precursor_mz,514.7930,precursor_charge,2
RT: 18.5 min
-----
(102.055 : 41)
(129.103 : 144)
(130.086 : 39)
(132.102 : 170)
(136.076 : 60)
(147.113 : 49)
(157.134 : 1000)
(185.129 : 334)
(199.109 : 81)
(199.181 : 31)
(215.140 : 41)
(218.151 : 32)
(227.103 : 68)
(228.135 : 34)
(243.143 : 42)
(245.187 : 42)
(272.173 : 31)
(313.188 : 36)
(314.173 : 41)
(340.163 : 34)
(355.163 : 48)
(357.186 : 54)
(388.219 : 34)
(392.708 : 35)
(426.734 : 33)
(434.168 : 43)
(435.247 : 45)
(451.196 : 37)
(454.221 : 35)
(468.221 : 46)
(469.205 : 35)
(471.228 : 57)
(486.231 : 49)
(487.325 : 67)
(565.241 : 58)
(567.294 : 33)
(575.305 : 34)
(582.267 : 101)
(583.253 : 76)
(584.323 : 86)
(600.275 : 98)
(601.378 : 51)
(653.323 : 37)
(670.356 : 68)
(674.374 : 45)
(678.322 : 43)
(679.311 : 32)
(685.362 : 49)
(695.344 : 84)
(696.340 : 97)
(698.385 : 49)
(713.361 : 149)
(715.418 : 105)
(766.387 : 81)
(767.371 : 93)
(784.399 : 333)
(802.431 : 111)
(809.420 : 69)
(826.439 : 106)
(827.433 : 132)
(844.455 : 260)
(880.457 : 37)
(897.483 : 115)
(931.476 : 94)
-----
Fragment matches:
ion	m/z
y1	132.102
y2	245.187
y4	487.325
y5	601.378
y6	715.418
y7	844.455
b2	185.129
b3	314.173
b6	670.356
b7	784.399
b7^2	392.708
b8	897.483
y6-NH3	698.385
y7-H2O	826.439
y7-NH3	827.433
b6-NH3	653.323
b7-H2O	766.387
b7-NH3	767.371
b8-NH3	880.457
a2	157.134
internal-NL	228.135
internal-ENNK	486.231
immonium E	102.055
Match: AIENNKNLI (prob. 0.99)
Mods: none; Precursor mass error: +5.1 ppm; From protein: Tungsten-containing formylmethanofuran dehydrogenase 2 subunit C (fwdC, P0CW43); Protein positions: 264-272; Peptide ends: one end was not made by the enzyme; Residues the ladder does not order: A1-I2

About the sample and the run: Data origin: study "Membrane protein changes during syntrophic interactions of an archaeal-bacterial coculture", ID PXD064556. The study's record names Nitratidesulfovibrio vulgaris str. Hildenborough and Methanococcus maripaludis S2. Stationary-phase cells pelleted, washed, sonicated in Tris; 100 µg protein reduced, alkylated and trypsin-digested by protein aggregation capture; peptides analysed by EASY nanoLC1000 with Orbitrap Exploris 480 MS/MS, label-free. The sample: treatment: monoculture; material: whole cells; medium: CCMA medium, anaerobic, 37 °C; time: stationary phase. The proteins had been digested by trypsin. Peptides were fragmented with HCD and the spectra were recorded on Orbitrap Exploris 480.